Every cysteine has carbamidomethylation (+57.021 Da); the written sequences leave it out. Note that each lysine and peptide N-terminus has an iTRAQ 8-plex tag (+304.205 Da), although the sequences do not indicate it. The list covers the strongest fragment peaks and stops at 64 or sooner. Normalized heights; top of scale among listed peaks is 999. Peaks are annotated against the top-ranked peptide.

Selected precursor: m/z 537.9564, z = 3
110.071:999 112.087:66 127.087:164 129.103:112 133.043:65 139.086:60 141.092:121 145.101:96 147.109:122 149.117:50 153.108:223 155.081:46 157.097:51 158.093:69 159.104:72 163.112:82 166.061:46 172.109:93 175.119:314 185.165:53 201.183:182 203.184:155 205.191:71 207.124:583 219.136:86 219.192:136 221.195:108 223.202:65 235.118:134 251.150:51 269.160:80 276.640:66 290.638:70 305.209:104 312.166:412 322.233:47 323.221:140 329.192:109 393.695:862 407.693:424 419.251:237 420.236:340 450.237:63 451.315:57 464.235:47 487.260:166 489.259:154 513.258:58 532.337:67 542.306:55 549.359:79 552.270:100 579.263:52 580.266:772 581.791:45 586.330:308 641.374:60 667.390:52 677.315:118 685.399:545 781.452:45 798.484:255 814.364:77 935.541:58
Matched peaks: 110.07 = immonium H; 580.27 = b2; 207.12 = internal-PH-CO; 685.40 = y7; 407.69 = b4 2+; 312.17 = y3-NH3; 420.24 = b1; 175.12 = y1; 586.33 = y6; 798.48 = y8; 487.26 = y5; 127.09 = internal-PG-CO; 235.12 = internal-PH; 677.32 = b3; 129.10 = internal-VG-CO; 329.19 = y3; 552.27 = a2; 158.09 = y1-NH3; 112.09 = immonium R-NH3; 133.04 = immonium C(cam); 935.54 = y9; 667.39 = y7-H2O; 251.15 = internal-HI; 157.10 = internal-VG; 464.24 = b5 2+; 155.08 = internal-PG; 781.45 = y8-NH3
Sequences that fit:
1. N(+0.98)CPHIVVGTPGR (confidence 0.99)
PTMs: deamidation on N1
Elemental formula: C62[13C]7H114N21[15N]O20S
Precursor mass error: -2.0 ppm
Intensity explained: 60%
Bond coverage: 9 of 11
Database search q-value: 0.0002
Precursor neutral mass: 1610.847 Da
Order not fixed by the main ion series: G8-T9, P10-G11

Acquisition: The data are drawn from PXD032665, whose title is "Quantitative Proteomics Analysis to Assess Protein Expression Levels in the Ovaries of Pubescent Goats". Organism: Capra hircus. Experimental condition: strain: Anhui white goat; material: ovary; itraq mix: prepubertal and pubertal ovaries. The digesting enzyme was trypsin. Measurements were performed with Q Exactive HF as the instrument.